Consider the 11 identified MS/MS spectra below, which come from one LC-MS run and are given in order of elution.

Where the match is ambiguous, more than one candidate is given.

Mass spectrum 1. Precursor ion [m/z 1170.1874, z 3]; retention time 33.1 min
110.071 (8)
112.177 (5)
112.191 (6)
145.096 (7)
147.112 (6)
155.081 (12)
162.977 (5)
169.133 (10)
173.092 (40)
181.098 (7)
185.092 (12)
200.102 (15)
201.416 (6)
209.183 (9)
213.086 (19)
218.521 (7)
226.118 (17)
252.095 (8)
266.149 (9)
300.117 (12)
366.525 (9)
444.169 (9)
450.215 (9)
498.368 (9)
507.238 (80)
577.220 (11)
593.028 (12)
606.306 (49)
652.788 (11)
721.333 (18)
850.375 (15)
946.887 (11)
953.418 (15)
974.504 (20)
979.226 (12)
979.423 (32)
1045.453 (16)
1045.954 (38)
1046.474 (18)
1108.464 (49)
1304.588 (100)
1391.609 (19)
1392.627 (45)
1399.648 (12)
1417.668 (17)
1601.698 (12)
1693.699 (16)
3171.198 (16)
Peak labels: 147.112 [y1], 173.092 [y3-H2O++], 185.092 [internal SP], 200.102 [internal AQ], 213.086 [internal PD], 226.118 [internal QP], 266.149 [internal PPA], 300.117 [internal SPD], 444.169 [internal PDSGS], 450.215 [y4], 507.238 [y5], 606.306 [y6], 652.788 [y12++], 721.333 [y7], 850.375 [y8], 953.418 [y19++], 979.423 [y9], 1045.453 [y21++], 1045.954 [y21++ 13C], 1108.464 [y10], 1304.588 [y12], 1391.609 [y13]
Proposed peptide: (+42.01)-ATAQPPAPLSPDSGSPSPDSGSASPVEEEDVGSSEK (confidence 90%)
PTMs: acetylation on the N-terminus | Explained intensity: 66% | Bond coverage: 12 of 35 | Observed mass: 3507.540 Da

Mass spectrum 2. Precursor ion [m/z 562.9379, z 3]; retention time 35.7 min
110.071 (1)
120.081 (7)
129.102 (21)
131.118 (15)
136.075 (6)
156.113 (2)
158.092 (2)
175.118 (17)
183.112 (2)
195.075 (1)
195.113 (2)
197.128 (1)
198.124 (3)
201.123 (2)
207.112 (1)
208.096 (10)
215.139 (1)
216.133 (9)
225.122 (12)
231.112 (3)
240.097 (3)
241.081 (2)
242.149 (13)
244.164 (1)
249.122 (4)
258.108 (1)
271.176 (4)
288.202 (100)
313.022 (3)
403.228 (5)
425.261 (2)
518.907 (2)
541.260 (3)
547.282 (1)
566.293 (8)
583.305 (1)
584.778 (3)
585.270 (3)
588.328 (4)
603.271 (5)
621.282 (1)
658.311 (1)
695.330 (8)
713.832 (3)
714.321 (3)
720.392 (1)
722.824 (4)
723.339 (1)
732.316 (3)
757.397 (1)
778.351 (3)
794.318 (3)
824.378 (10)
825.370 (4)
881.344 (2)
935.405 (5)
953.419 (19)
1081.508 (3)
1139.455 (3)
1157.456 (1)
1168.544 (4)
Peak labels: 120.081 [Imm-F], 136.075 [Imm-Y], 158.092 [y1-NH3], 175.118 [y1], 198.124 [internal SK-H2O], 216.133 [internal SK], 225.122 [b2-NH3], 240.097 [internal QE-H2O], 242.149 [b2], 258.108 [internal QE], 271.176 [y2-NH3], 288.202 [y2], 403.228 [y3], 541.260 [y8++], 566.293 [y4], 584.778 [y9++], 658.311 [y10++], 695.330 [y5], 713.832 [y11-H2O++], 714.321 [y11-NH3++], 722.824 [y11++], 778.351 [y12-NH3++], 824.378 [y6], 935.405 [y7-H2O], 953.419 [y7], 1081.508 [y8], 1168.544 [y9]
Proposed peptide: LQEFSKEEEYDIR via the M+1 peak (confidence 90%)
PTMs: none | Explained intensity: 70% | Bond coverage: 11 of 12 | Observed mass: 1685.792 Da (M+1 peak)

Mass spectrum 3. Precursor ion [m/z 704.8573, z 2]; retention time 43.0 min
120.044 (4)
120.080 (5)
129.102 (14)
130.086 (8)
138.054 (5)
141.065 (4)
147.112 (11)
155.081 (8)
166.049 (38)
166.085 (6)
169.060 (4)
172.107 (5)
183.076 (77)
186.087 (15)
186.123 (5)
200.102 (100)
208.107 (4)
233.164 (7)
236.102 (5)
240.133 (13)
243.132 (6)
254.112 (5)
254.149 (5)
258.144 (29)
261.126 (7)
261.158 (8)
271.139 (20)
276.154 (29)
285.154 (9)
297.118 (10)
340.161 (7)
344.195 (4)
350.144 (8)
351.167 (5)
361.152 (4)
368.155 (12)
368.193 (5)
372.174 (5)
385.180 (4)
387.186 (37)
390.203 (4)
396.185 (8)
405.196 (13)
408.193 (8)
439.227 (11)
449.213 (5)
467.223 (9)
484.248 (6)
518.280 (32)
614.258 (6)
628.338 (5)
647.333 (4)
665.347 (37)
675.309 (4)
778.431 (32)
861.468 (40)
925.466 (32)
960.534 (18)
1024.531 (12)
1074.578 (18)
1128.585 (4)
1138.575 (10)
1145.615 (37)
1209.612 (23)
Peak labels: 120.080 [Imm-F], 129.102 [y1-H2O], 130.086 [y1-NH3], 147.112 [y1], 172.107 [a2], 183.076 [b2-NH3], 186.087 [internal AN], 200.102 [b2], 233.164 [internal LF-CO], 243.132 [internal LE], 254.112 [b3-NH3], 258.144 [y2-H2O], 261.126 [internal M(+15.99)L], 261.158 [internal LF], 271.139 [b3], 276.154 [y2], 285.154 [internal ANV], 361.152 [internal NVM(+15.99)], 368.155 [b4-NH3], 372.174 [internal LEE], 385.180 [b4], 387.186 [y3-H2O], 390.203 [internal FLE], 405.196 [y3], 408.193 [internal M(+15.99)LF], 467.223 [b5-NH3], 484.248 [b5], 518.280 [y4], 614.258 [b6-NH3], 647.333 [y5-H2O], 665.347 [y5], 778.431 [y6], 861.468 [y7-CH4SO], 925.466 [y7], 960.534 [y8-CH4SO], 1024.531 [y8], 1074.578 [y9-CH4SO], 1138.575 [y9], 1145.615 [y10-CH4SO], 1209.612 [y10]
Proposed peptide: AQANVM(+15.99)LFLEEK (confidence 99%)
PTMs: oxidation on M6 | Explained intensity: 81% | Bond coverage: 10 of 11 | Observed mass: 1407.700 Da

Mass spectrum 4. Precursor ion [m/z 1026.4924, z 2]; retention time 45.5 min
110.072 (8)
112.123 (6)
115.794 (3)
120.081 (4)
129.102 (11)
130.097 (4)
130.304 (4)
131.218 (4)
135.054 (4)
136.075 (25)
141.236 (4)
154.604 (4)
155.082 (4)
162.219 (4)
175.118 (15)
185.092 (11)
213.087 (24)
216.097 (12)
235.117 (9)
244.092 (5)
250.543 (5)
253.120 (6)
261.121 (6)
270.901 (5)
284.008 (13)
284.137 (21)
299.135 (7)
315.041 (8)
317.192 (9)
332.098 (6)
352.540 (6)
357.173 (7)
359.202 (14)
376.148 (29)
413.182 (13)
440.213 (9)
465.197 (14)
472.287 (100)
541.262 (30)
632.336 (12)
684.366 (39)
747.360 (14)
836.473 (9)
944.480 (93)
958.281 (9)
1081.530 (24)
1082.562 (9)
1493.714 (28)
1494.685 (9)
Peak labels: 110.072 [Imm-H], 136.075 [Imm-Y], 175.118 [y1], 185.092 [internal PS], 213.087 [internal PD], 216.097 [internal TN], 235.117 [internal HP], 261.121 [internal PY], 284.137 [internal PW], 357.173 [b3], 359.202 [y3], 376.148 [internal YPD], 413.182 [internal PWE], 440.213 [b4-H2O], 472.287 [y4], 541.262 [b5-H2O], 684.366 [y6], 747.360 [y12++], 944.480 [y8], 1081.530 [y9], 1493.714 [y12]
Proposed peptide: (+42.01)-VTNTTPWEHPYPDLPSR (confidence 99%)
PTMs: acetylation on the N-terminus | Explained intensity: 74% | Bond coverage: 8 of 16 | Observed mass: 2050.970 Da

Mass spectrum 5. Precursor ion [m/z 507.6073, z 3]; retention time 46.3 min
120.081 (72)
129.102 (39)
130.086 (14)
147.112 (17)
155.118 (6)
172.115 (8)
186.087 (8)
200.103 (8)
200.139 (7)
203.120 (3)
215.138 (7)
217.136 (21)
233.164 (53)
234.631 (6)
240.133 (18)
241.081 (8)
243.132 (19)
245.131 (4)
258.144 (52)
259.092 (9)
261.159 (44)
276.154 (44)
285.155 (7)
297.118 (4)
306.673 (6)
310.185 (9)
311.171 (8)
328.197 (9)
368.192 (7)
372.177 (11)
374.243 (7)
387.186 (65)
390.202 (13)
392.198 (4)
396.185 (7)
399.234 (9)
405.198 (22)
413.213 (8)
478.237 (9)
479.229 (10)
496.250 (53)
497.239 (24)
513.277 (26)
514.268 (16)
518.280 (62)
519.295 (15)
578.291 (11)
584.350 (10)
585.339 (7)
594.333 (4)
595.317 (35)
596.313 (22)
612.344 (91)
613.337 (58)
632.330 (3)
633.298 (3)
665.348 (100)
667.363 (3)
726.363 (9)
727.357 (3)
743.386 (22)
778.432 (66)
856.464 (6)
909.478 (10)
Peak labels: 120.081 [Imm-F], 129.102 [y1-H2O], 130.086 [y1-NH3], 147.112 [y1], 186.087 [internal AN], 200.103 [internal AQ], 200.139 [b2], 215.138 [internal LE-CO], 217.136 [internal ML-CO], 233.164 [internal LF-CO], 241.081 [internal EE-H2O], 243.132 [internal LE], 245.131 [internal ML], 258.144 [y2-H2O], 259.092 [internal EE], 261.159 [internal LF], 276.154 [y2], 285.155 [internal ANV], 306.673 [b6++], 310.185 [b3-H2O], 311.171 [b3-NH3], 328.197 [b3], 372.177 [internal LEE], 374.243 [internal LFL], 387.186 [y3-H2O], 390.202 [internal FLE], 392.198 [internal MLF], 399.234 [b4], 405.198 [y3], 413.213 [internal QANV], 496.250 [b5-NH3], 513.277 [b5], 518.280 [y4], 584.350 [a6], 594.333 [b6-H2O], 595.317 [b6-NH3], 612.344 [b6], 665.348 [y5], 726.363 [b7-NH3], 743.386 [b7], 778.432 [y6], 856.464 [b8], 909.478 [y7]
Proposed peptide: KAQANVMLFLEEK (confidence 99%)
PTMs: none | Explained intensity: 82% | Bond coverage: 11 of 12 | Observed mass: 1519.800 Da

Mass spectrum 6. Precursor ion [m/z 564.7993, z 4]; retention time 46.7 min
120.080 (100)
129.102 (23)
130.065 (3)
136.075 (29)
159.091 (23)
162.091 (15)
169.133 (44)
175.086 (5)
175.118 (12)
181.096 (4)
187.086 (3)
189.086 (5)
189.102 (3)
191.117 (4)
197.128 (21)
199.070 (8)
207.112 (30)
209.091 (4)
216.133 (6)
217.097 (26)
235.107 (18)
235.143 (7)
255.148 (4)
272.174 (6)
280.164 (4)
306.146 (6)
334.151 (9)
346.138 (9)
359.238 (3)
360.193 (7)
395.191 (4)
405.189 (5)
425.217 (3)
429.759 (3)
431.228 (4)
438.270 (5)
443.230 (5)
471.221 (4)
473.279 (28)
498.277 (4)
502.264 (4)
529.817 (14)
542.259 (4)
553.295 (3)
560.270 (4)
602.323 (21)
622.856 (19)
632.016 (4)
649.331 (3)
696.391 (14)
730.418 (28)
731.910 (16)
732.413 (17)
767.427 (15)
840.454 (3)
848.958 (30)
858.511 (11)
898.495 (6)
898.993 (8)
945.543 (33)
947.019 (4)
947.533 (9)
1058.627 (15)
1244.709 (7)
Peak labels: 120.080 [Imm-F], 136.075 [Imm-Y], 159.091 [Imm-W], 169.133 [internal PV-CO], 175.118 [y1], 197.128 [internal PV], 207.112 [a2], 216.133 [internal SK], 217.097 [b2-H2O], 235.107 [b2], 306.146 [internal YAA], 334.151 [internal FW], 346.138 [b3-H2O], 359.238 [y3], 360.193 [internal PVY], 405.189 [internal AFW], 429.759 [y7++], 431.228 [internal PVYA], 473.279 [y4], 502.264 [internal PVYAA], 529.817 [y9++], 542.259 [b5-H2O], 560.270 [b5], 602.323 [y5], 622.856 [y10++], 649.331 [internal PVYAAF], 696.391 [y11++], 730.418 [y6], 731.910 [y12++], 732.413 [y12++ 13C], 767.427 [y13++], 848.958 [y14++], 858.511 [y7], 898.495 [y15++], 898.993 [y15++ 13C], 945.543 [y8], 947.019 [y16++], 1058.627 [y9], 1244.709 [y10]
Proposed peptide: FSEPVYAAFWLSKKENAIR (confidence 99%)
PTMs: none | Explained intensity: 82% | Bond coverage: 16 of 18 | Observed mass: 2255.168 Da

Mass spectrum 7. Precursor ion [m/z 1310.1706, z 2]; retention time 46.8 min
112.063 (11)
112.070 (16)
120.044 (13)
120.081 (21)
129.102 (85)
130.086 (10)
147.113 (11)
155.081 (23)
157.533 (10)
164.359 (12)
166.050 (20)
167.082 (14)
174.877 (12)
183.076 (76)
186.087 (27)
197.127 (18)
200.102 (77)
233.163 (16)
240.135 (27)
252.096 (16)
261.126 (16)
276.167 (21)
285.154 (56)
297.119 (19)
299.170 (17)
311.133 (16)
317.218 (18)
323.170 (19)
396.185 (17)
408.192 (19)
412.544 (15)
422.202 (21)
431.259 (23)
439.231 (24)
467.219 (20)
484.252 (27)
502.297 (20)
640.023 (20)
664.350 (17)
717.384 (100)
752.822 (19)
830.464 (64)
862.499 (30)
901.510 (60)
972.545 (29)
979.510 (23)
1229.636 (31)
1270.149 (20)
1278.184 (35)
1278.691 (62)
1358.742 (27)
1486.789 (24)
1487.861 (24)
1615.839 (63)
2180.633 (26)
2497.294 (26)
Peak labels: 120.081 [Imm-F], 129.102 [y1-H2O], 130.086 [y1-NH3], 147.113 [y1], 183.076 [b2-NH3], 186.087 [internal AN], 200.102 [b2], 261.126 [internal M(+15.99)L], 285.154 [internal ANV], 317.218 [y3], 408.192 [internal M(+15.99)LF], 431.259 [y4], 467.219 [b5-NH3], 484.252 [b5], 502.297 [y5], 717.384 [y7], 830.464 [y8], 901.510 [y9], 972.545 [y10], 1229.636 [y12], 1486.789 [y14], 1615.839 [y15]
Proposed peptide: AQANVM(+15.99)LFLEEKEQAALSQANGIK (confidence 99%)
PTMs: oxidation on M6 | Explained intensity: 55% | Bond coverage: 13 of 23 | Observed mass: 2618.327 Da

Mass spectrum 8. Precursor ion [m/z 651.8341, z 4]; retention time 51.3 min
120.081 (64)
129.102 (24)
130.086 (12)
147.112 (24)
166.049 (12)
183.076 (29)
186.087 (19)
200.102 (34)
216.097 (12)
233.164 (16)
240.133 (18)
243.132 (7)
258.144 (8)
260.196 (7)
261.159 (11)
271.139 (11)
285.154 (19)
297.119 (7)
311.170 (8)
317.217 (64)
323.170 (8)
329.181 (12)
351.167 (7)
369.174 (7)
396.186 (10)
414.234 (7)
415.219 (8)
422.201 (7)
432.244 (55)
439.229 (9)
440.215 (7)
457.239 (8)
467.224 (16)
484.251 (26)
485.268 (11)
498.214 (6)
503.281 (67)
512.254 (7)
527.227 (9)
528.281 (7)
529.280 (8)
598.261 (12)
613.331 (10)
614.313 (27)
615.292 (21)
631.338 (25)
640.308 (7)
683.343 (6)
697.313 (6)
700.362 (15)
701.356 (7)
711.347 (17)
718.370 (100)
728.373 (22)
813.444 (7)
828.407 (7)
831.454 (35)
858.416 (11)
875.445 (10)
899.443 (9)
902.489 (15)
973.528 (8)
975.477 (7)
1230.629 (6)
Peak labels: 120.081 [Imm-F], 129.102 [y1-H2O], 130.086 [y1-NH3], 147.112 [y1], 183.076 [b2-NH3], 186.087 [internal AN], 200.102 [b2], 216.097 [internal SQ], 233.164 [internal LF-CO], 240.133 [internal EK-H2O], 243.132 [internal LE], 258.144 [internal EK], 260.196 [y2], 261.159 [internal LF], 271.139 [b3], 285.154 [internal ANV], 311.170 [internal LSQ-H2O], 317.217 [y3], 329.181 [internal LSQ], 414.234 [y4-H2O], 415.219 [y4-NH3], 432.244 [y4], 457.239 [internal KEQA], 467.224 [b5-NH3], 484.251 [b5], 503.281 [y5], 598.261 [b6-NH3], 614.313 [y6-NH3], 615.292 [b6], 631.338 [y6], 700.362 [y7-H2O], 711.347 [b7-NH3], 718.370 [y7], 728.373 [b7], 813.444 [y8-H2O], 831.454 [y8], 858.416 [b8-NH3], 875.445 [b8], 902.489 [y9], 973.528 [y10], 1230.629 [y12]
Proposed peptide: AQANVMLFLEEKEQAALSQAN(+0.98)GIK (confidence 99%)
PTMs: deamidation on N21 | Explained intensity: 83% | Bond coverage: 17 of 23 | Observed mass: 2603.307 Da

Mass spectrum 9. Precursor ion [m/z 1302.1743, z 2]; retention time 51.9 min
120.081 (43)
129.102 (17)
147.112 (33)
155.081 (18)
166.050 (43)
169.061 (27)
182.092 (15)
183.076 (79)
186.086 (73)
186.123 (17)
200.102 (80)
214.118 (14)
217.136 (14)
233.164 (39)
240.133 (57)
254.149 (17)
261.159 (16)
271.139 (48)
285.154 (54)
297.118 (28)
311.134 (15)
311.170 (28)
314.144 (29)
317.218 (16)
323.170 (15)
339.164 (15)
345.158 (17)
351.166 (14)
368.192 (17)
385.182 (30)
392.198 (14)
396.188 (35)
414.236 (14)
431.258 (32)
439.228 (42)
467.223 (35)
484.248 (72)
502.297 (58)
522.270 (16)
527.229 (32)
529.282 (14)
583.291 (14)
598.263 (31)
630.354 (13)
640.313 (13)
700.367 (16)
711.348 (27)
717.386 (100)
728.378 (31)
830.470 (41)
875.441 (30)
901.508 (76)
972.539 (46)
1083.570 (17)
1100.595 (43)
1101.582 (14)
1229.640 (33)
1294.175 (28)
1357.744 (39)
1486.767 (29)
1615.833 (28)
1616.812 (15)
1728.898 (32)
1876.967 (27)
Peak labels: 120.081 [Imm-F], 129.102 [y1-H2O], 147.112 [y1], 182.092 [b2-H2O], 183.076 [b2-NH3], 186.086 [internal AN], 186.123 [internal NV-CO], 200.102 [b2], 214.118 [internal NV], 233.164 [internal LF-CO], 261.159 [internal LF], 271.139 [b3], 285.154 [internal ANV], 314.144 [internal QAN], 317.218 [y3], 345.158 [internal NVM], 385.182 [b4], 392.198 [internal MLF], 414.236 [y4-NH3], 431.258 [y4], 467.223 [b5-NH3], 484.248 [b5], 502.297 [y5], 598.263 [b6-NH3], 630.354 [y6], 700.367 [y7-NH3], 711.348 [b7-NH3], 717.386 [y7], 728.378 [b7], 830.470 [y8], 875.441 [b8], 901.508 [y9], 972.539 [y10], 1083.570 [y11-NH3], 1100.595 [y11], 1101.582 [y20-NH3++], 1229.640 [y12], 1357.744 [y13], 1486.767 [y14], 1615.833 [y15], 1728.898 [y16]
Proposed peptide: AQANVMLFLEEKEQAALSQANGIK (confidence 99%)
PTMs: none | Explained intensity: 73% | Bond coverage: 20 of 23 | Observed mass: 2602.334 Da

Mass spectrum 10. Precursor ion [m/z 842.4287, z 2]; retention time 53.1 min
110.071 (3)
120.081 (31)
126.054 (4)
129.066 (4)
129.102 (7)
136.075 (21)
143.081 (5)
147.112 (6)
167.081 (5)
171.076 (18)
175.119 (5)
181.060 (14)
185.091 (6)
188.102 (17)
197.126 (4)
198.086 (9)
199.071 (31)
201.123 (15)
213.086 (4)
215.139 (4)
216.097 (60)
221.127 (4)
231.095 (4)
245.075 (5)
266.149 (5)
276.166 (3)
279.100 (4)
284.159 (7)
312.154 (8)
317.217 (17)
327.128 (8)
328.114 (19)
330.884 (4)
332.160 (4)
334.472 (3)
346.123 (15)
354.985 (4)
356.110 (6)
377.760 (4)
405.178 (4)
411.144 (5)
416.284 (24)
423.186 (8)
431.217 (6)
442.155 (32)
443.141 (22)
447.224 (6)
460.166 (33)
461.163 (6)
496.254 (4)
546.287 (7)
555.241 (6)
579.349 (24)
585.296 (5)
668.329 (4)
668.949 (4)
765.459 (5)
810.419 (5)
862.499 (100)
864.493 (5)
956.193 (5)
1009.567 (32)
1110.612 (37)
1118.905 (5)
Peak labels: 120.081 [Imm-F], 129.102 [y1-H2O], 136.075 [Imm-Y], 147.112 [y1], 167.081 [internal PS-H2O], 185.091 [internal PS], 188.102 [a2], 197.126 [internal IT-H2O], 198.086 [b2-H2O], 199.071 [b2-NH3], 213.086 [internal TE-H2O], 215.139 [internal IT], 216.097 [b2], 231.095 [internal TE], 245.075 [internal ED], 266.149 [internal PSV-H2O], 284.159 [internal PSV], 317.217 [y3], 327.128 [b3-H2O], 328.114 [b3-NH3], 332.160 [internal FPS], 346.123 [internal TED], 416.284 [y4], 442.155 [b4-H2O], 443.141 [b4-NH3], 447.224 [internal PSVY], 460.166 [b4], 546.287 [internal PSVYV], 555.241 [b5-H2O], 579.349 [y5], 862.499 [y8], 1009.567 [y9], 1110.612 [y10]
Proposed peptide: NTEDITFPSVYVGLK via the M+1 peak (confidence 90%)
PTMs: none | Explained intensity: 77% | Bond coverage: 9 of 14 | Observed mass: 1682.843 Da (M+1 peak)

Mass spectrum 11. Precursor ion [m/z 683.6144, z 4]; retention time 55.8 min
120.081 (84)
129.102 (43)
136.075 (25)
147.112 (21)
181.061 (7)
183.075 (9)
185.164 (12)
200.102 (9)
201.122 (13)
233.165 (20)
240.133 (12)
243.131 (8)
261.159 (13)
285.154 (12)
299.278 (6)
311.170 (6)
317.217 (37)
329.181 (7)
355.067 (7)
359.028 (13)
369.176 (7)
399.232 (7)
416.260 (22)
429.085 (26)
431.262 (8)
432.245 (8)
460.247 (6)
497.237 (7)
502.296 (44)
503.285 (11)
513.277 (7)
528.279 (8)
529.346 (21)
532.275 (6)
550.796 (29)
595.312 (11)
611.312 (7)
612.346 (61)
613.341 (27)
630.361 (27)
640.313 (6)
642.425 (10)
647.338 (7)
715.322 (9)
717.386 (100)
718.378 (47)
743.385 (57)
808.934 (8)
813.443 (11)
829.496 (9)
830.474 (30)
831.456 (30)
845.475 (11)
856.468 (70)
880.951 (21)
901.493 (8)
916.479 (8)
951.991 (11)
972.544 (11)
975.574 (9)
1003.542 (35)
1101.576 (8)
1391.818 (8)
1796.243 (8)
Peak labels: 120.081 [Imm-F], 129.102 [y1-H2O], 147.112 [y1], 200.102 [internal AQ], 201.122 [internal LS], 233.165 [internal LF-CO], 243.131 [internal LE], 261.159 [internal LF], 285.154 [internal ANV], 311.170 [b3-NH3], 317.217 [y3], 329.181 [internal LSQ], 399.232 [b4], 431.262 [y4], 502.296 [y5], 503.285 [internal LFLE], 513.277 [b5], 595.312 [b6-NH3], 612.346 [b6], 630.361 [y6], 717.386 [y7], 743.385 [b7], 813.443 [y8-NH3], 830.474 [y8], 856.468 [b8], 972.544 [y10], 1003.542 [b9], 1101.576 [y20-NH3++]
Proposed peptide: KAQANVMLFLEEKEQAALSQANGIK (confidence 99%)
PTMs: none | Explained intensity: 62% | Bond coverage: 14 of 24 | Observed mass: 2730.428 Da

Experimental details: Species: Homo sapiens. Proteolysis: trypsin. The fragments were produced by HCD.